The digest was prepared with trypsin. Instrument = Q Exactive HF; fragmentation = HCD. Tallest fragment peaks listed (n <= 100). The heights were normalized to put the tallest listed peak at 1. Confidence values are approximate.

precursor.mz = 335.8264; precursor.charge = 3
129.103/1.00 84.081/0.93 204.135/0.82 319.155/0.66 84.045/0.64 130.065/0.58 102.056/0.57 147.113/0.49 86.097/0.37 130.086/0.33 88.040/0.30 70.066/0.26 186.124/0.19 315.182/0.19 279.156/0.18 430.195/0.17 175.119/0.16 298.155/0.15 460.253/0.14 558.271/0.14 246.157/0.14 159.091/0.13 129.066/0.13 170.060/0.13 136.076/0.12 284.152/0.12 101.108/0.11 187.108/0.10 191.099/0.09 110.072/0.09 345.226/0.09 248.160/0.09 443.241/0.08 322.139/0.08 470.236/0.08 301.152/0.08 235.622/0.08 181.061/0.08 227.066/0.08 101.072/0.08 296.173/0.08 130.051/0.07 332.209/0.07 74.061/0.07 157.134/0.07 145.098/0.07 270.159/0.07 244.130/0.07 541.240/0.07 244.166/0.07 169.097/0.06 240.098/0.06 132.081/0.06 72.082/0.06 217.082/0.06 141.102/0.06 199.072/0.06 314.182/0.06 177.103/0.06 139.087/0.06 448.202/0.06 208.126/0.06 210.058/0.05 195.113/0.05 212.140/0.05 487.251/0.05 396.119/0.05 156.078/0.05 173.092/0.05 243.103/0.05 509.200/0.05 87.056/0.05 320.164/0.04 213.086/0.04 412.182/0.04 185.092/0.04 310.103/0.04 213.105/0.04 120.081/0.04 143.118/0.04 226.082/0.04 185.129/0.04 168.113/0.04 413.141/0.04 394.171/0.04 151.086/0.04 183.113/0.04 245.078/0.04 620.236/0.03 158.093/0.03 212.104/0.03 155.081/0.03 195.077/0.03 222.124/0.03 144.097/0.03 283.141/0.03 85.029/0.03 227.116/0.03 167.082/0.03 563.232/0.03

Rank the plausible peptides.
KWQDEDGK
Probability: 0.99

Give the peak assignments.
74.061 y1++, 84.045 immonium E-H2O, 84.081 immonium K-NH3, 88.040 immonium D, 101.072 immonium Q, 101.108 a1, 102.056 immonium E, 129.103 y1-H2O, 130.086 y1-NH3, 147.113 y1, 158.093 b2++, 159.091 immonium W, 186.124 y2-H2O, 187.108 y2-NH3, 204.135 y2, 222.124 b3++, 298.155 b2-NH3, 301.152 y3-H2O, 315.182 b2, 430.195 y4-H2O, 443.241 b3, 448.202 y4, 541.240 b4-NH3, 558.271 b4, 563.232 y5